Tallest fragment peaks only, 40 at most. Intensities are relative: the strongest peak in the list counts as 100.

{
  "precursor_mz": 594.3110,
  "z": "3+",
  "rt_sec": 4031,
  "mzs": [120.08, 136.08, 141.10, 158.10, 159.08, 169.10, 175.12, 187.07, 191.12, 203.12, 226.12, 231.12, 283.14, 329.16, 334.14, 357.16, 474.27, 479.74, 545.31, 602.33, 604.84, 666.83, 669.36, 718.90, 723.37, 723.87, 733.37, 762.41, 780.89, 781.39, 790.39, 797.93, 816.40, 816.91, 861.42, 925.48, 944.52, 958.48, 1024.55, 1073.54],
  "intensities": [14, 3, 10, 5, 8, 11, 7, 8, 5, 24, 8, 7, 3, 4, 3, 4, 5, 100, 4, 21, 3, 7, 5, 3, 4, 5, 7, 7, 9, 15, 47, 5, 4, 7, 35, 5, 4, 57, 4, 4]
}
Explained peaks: 175.12 = y1 +R, 925.48 = y7, 1024.55 = y8 +V, 604.84 = y9(2+) +K(+56.03), 669.36 = y10(2+) +E, 718.90 = y11(2+) +V, 762.41 = y12(2+) +S, 797.93 = y13(2+) +A, 187.07 = b2 +DA, 159.08 = a2
Plausible peptides:
- DAASVEK(+56.03)VLDQKEHR	40%
- none of these	60%
Observed mass: 1779.911 Da

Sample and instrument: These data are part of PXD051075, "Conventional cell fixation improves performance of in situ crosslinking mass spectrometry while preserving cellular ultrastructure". Species in the dataset: Escherichia coli and Homo sapiens. The sample: strain: A549; material: cells; treatment: no fixation; dose: 1 mM labeling reagent; time: 30 min labeling; medium: Ham's F-12K with 10% FBS. The peptides come from proteins digested with trypsin. The peptide ions were fragmented by HCD; the mass spectrometer was Orbitrap Eclipse.